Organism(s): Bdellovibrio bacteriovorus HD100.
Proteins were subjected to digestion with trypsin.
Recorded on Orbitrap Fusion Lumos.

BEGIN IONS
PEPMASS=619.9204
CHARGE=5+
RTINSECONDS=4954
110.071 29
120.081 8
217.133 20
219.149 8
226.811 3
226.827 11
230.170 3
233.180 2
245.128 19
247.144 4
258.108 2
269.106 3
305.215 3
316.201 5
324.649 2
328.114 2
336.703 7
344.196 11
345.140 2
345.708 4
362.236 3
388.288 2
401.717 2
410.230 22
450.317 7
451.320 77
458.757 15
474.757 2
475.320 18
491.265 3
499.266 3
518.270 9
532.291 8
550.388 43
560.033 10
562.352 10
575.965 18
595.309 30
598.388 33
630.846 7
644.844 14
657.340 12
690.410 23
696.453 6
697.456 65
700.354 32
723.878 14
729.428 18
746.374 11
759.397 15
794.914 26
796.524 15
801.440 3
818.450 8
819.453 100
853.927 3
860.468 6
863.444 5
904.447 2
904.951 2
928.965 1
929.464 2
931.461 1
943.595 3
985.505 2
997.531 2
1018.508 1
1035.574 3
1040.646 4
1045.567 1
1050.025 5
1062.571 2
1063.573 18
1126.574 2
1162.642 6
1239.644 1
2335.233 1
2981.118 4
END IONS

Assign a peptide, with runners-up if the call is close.
(tmtpro)-VGSRDESPGVTGAAHMLEHMMFK(tmtpro)
Match probability: 0.99

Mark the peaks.
110.071 (imm(H)), 120.081 (imm(F)), 269.106 (int HM), 305.215 (cleaved tag), 401.717 (b5-NH3++), 451.320 (y1+), 474.757 (b6++), 499.266 (y5++), 518.270 (b7++), 575.965 (b15+++), 595.309 (b9++), 598.388 (y2+), 644.844 (b10++), 657.340 (b17+++), 700.354 (b18+++), 723.878 (b12++), 729.428 (y3+), 759.397 (b13++), 794.914 (b14++), 853.927 (y12++), 860.468 (y4+), 863.444 (b15++), 904.447 (y13++), 904.951 (y13++ M+1), 928.965 (b16++), 929.464 (b16++ M+1), 985.505 (b17++), 997.531 (y5+), 1018.508 (b7-NH3+), 1050.025 (b18++), 1126.574 (y6+), 1239.644 (y7+)
Likely also present: (tmtpro)-GISQEPFVFVK(tmtpro) [z=3] - 475.320 (b2+), 550.388 (y2+), 562.352 (b3+), 690.410 (b4+), 697.456 (y3+), 796.524 (y4+), 819.453 (b5+), 943.595 (y5+), 1040.646 (y6+), 1063.573 (b7+), 1162.642 (b8+)